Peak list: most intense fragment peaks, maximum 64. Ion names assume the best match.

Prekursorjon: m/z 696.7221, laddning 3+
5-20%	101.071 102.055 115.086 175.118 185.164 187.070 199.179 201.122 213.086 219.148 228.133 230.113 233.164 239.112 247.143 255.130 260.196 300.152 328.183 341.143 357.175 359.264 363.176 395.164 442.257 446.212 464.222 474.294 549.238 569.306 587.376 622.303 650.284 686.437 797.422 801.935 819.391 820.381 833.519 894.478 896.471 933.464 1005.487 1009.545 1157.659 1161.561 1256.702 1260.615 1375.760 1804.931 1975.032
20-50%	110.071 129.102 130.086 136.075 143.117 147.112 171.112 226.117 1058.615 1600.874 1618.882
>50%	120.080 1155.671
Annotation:
y1 +K: 147.112
y2 +I: 260.196
y3 +V: 359.264
y4 +D: 474.294
y5 +L: 587.376
y6 +V: 686.437
y7 +F: 833.519
y9 +PQ: 1058.615
y10 +P: 1155.671
y11 +T: 1256.702
y14 +PQH: 1618.882
y16 +GE: 1804.931
y18 +GI: 1975.032
b2 +LG: 171.112
b9: 933.464
y1-H2O: 129.102
y1-NH3: 130.086
y12-H2O: 1375.760
y14-H2O: 1600.874
y16-NH3++: 894.478
a2: 143.117
int(GE): 187.070
int(FV-CO): 219.148
int(PQ): 226.117
int(GIG): 228.133
int(HT): 239.112
int(FV): 247.143
int(IGE): 300.152
int(VLD): 328.183
int(GIGE): 357.175
int(PQH): 363.176
int(PQHT): 464.222
int(PPQFV): 569.306
imm Q: 101.071
imm E: 102.055
imm H: 110.071
imm F: 120.080
Peptide call: LGIGEPQHTPPQFVLDVIK
Estimated confidence: firm, 99%
PTMs: none | Chemical formula: C97H154N24O27 | Calculated monoisotopic mass: 2087.1415 Da | Mass error: +1.4 ppm | Intensity explained: 74% | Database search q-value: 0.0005 | Precursor neutral mass: 2087.144 Da | Order not fixed by the main ion series: G4-E5, P6-H8, P11-Q12

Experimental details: Enzymatic digestion was performed using trypsin. Acquisition instrument: Q Exactive. Charge deconvolution was applied to those fragments whose charge was readable.